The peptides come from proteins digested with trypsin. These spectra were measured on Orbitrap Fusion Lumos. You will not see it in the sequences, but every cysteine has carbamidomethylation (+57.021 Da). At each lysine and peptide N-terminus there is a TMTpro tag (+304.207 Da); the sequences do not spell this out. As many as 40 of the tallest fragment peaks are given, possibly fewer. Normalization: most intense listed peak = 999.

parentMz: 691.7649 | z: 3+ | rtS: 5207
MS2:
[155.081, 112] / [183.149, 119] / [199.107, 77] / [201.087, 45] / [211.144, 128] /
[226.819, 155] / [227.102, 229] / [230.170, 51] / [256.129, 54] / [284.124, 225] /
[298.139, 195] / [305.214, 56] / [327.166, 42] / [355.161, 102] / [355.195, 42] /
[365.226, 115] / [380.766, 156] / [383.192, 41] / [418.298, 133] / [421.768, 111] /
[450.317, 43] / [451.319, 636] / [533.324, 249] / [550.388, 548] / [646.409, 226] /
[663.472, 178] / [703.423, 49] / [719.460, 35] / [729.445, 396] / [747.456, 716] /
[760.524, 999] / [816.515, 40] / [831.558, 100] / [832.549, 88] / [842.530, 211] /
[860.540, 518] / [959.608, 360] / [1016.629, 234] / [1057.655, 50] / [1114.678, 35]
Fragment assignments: y1 +K = 451.319; y2 +V = 550.388; y3 +L = 663.472; y4 +P = 760.524; y4++ = 380.766; y5 +A = 831.558; y7 +PE = 1057.655; y8 +G = 1114.678; b1 +I = 418.298; b2 +D = 533.324; b3 +L = 646.409; b4 +T = 747.456; b5 +I = 860.540; b6 +V = 959.608; b7 +G = 1016.629; b4-H2O = 729.445; b5-H2O = 842.530; a4 = 719.460; a5 = 832.549; GP internal = 155.081; PL-CO internal = 183.149; PE-CO internal = 199.107; EA internal = 201.087; PL internal = 211.144; PE internal = 227.102; GPE internal = 284.124; PEA internal = 298.139; GPEA internal = 355.161; VGPE internal = 383.192; tag ion = 305.214
Likeliest peptide: IDLTIVGPEAPLVK
Confidence: confident, 99%
PTMs: only the fixed ones | Monoisotopic mass: 2072.2742 Da | Error: -0.7 ppm | Intensity explained: 91% | Bond coverage: 12 of 13 | Precursor neutral mass: 2072.273 Da